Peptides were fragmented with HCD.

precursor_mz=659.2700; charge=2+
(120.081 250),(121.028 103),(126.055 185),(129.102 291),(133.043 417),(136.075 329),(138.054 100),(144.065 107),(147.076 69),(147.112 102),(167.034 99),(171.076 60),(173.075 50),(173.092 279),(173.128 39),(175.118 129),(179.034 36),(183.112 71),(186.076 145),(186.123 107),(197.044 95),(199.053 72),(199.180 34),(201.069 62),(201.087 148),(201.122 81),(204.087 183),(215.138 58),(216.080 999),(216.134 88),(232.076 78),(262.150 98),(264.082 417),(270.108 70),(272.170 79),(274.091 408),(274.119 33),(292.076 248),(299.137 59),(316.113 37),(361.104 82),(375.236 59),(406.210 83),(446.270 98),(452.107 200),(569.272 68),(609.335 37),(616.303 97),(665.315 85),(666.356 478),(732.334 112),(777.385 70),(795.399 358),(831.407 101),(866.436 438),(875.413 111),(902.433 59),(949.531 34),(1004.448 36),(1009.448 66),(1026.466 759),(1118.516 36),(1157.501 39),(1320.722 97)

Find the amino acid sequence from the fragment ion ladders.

The precursor m/z of 659.2700 at charge 2+ translates to a neutral mass of 1316.525 Da.

Here is the y series, read from the C-terminus and starting from water plus a proton (19.018):
y1 175.118: +156.100 = R
y2 262.150: +87.032 = S
y3 375.236: +113.086 = L/I
y4 446.270: +71.034 = A
y5 609.335: +163.065 = Y
y6 666.356: +57.021 = G
y7 795.399: +129.043 = E
y8 866.436: +71.037 = A
y9 1026.466: +160.030 = C(+57.02)
y10 1157.501: +131.035 = M
Last y ion to MH+: 160.03 = C(+57.02)

b ions in order from the N-terminus, measured from a proton (1.007):
b2 292.076: +291.069 = a gap that could be C(+57.02) + M
b3 452.107: +160.031 = C(+57.02)

matched_peptide = C[Carbamidomethyl]MC[Carbamidomethyl]AEGYALSR; calculated_mass = 1316.531 Da. The mass differences alone cannot distinguish L from I.

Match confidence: 99%
Peak labels: 1026.466 [y9], 666.356 [y6], 866.436 [y8], 264.082 [a2], 133.043 [a1], 795.399 [y7], 136.075 [Imm-Y], 173.092 [internal AE-CO], 292.076 [b2], 452.107 [b3], 201.087 [internal AE], 175.118 [y1], 446.270 [y4], 262.150 [y2], 201.122 [internal LS], 232.076 [internal C[Carbamidomethyl]A], 183.112 [internal LS-H2O], 777.385 [y7-H2O], 1009.448 [y9-NH3], 375.236 [y3], 1157.501 [y10], 173.128 [internal LS-CO], 609.335 [y5]